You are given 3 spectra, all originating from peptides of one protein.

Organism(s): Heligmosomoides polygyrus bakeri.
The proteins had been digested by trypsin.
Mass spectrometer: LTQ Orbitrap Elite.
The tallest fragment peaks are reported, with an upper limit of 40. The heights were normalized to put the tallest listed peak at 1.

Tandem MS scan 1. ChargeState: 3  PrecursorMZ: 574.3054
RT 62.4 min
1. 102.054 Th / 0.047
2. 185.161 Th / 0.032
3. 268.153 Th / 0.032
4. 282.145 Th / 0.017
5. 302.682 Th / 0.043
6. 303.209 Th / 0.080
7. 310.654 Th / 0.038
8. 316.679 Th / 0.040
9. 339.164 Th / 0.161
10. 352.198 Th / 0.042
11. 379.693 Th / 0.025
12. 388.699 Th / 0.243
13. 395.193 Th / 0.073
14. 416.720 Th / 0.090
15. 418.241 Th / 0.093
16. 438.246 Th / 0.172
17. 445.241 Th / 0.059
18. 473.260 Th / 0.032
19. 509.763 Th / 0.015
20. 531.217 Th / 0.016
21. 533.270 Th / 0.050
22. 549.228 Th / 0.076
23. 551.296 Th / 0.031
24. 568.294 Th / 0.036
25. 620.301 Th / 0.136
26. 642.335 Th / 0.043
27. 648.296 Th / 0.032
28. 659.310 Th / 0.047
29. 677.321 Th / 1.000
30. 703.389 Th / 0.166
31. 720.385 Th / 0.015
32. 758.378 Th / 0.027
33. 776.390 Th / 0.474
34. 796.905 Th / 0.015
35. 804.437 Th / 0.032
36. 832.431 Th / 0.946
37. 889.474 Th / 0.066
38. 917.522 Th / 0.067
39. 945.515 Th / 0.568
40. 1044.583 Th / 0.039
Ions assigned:
- 677.321: y6
- 832.431: b8
- 945.515: b9
- 776.390: y7
- 388.699: y7^2+
- 438.246: b4
- 703.389: b7
- 339.164: y6^2+
- 620.301: y5
- 418.241: y3
- 416.720: b8^2+
- 395.193: internal PPAE
- 917.522: a9
- 889.474: y8
- 445.241: y8^2+
- 533.270: y4
- 659.310: y6-H2O
- 102.054: E immonium
- 642.335: y12^2+
- 352.198: b7^2+
- 316.679: b6^2+
- 1044.583: b10
- 310.654: y5^2+
- 473.260: b9^2+
- 268.153: b5^2+
- 804.437: a8
- 758.378: y7-H2O
- 379.693: y7-H2O^2+
- 282.145: b3
- 509.763: y9^2+
- 720.385: y13^2+
Best match: (-17.03)-QAVRPPAEIVGSDDRK (0.99)

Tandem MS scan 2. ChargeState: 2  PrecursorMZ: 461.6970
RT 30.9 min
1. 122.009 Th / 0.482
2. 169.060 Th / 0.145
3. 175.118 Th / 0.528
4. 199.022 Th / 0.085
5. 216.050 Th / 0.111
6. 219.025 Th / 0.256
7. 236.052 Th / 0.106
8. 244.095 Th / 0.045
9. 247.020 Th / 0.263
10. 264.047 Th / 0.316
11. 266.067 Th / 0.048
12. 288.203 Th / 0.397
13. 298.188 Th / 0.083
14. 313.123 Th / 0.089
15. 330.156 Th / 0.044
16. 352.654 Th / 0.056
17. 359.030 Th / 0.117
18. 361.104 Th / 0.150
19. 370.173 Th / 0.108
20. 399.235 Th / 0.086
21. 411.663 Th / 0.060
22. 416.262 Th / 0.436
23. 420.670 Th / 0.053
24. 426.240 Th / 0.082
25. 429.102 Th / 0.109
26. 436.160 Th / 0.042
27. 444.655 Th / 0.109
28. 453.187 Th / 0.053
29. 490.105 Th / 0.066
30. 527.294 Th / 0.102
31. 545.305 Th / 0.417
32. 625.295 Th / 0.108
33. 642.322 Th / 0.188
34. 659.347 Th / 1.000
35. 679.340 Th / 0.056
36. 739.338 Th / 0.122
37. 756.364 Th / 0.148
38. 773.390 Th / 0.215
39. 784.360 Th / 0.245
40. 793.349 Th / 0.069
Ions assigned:
- 659.347: y5
- 175.118: y1
- 122.009: a1
- 416.262: y3
- 545.305: y4
- 288.203: y2
- 264.047: b2
- 247.020: b2-NH3
- 773.390: y6
- 642.322: y5-NH3
- 756.364: y6-NH3
- 236.052: a2
- 527.294: y4-H2O
- 399.235: y3-NH3
- 490.105: b4-NH3
- 453.187: prec-NH3^2+
- 244.095: internal NE
Best match: C(+45.99)NNEQLR (0.99)

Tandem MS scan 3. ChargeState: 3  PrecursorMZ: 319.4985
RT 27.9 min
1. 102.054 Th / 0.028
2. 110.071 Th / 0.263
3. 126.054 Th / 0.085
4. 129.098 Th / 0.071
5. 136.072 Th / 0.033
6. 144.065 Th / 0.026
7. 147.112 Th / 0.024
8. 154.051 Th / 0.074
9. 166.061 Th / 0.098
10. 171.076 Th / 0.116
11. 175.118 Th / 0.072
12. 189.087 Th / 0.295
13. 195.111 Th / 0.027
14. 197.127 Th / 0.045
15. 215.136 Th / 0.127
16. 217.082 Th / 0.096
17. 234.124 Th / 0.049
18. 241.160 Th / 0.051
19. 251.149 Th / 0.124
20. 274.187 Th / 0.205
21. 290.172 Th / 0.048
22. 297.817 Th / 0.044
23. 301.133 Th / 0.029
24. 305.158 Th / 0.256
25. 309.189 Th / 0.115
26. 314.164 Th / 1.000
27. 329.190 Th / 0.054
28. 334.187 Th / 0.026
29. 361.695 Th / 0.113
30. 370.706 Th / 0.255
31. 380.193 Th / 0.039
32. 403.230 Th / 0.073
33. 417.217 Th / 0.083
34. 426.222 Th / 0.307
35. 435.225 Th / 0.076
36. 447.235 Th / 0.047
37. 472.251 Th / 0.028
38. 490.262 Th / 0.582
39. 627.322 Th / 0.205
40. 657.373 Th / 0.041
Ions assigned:
- 314.164: y5^2+
- 490.262: y4
- 426.222: y7-H2O^2+
- 189.087: a2
- 110.071: H immonium
- 305.158: y5-H2O^2+
- 370.706: y6^2+
- 627.322: y5
- 274.187: y2
- 251.149: internal IH
- 217.082: b2
- 435.225: y7^2+
- 403.230: y3
- 175.118: y1
- 380.193: internal EIH
- 102.054: E immonium
- 472.251: y4-H2O
Best match: SEIHSEVR (0.99)

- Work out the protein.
  Ground-like domain-containing protein (HPBE_LOCUS11975, A0A3P8CQW0).

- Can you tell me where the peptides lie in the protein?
  QAVRPPAEIVGSDDRK (63-78), CNNEQLR (79-85), SEIHSEVR (101-108).

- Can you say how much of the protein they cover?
  The coverage comes to 31 of 149 residues, or 21%.